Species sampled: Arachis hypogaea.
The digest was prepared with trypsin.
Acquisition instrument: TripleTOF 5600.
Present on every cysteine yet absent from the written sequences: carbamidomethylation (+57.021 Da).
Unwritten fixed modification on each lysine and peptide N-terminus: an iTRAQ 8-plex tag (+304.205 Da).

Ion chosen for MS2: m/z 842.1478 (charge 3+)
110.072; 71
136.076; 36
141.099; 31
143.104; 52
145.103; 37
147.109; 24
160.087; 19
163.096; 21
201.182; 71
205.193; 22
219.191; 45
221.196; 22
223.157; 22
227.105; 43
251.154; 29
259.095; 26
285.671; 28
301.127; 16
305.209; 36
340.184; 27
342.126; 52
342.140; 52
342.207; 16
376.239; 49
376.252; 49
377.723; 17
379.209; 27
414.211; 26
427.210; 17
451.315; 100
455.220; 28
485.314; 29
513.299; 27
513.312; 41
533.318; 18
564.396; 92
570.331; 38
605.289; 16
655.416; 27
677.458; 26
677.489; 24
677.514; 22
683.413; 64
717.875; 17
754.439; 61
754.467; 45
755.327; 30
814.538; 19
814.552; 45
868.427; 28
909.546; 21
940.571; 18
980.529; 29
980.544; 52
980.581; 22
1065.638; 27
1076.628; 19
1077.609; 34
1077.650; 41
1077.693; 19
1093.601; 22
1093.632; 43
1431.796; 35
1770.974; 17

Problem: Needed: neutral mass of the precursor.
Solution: 2523.422 Da, where the mass equals 3 times (m/z − 1.00728).

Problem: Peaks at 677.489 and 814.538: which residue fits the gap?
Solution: The gap equals 137.049 and corresponds to histidine (H), which has a residue mass of 137.059.

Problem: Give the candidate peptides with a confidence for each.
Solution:
#1 AHGLAPEIPEDLYHLIK (99%)

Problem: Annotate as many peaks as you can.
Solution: 110.07 (imm H) | 136.08 (imm Y) | 285.67 (b3^2) | 305.21 (intact tag) | 340.18 (internal-PEI) | 342.13 (internal-PED) | 342.21 (b4^2) | 376.25 (b1) | 377.72 (b5^2) | 379.21 (internal-HGLA) | 414.21 (internal-LYH) | 451.32 (y1) | 485.31 (a2) | 513.31 (b2) | 564.40 (y2) | 570.33 (b3) | 655.42 (a4) | 677.49 (y3) | 683.41 (b4) | 717.88 (b11^2) | 754.44 (b5) | 755.33 (internal-PEDLYH) | 814.54 (y4) | 980.54 (b7) | 1093.63 (b8) | 1431.80 (y9) | 1770.97 (y12)

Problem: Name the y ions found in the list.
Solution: y1, y2, y3, y4, y9 and y12.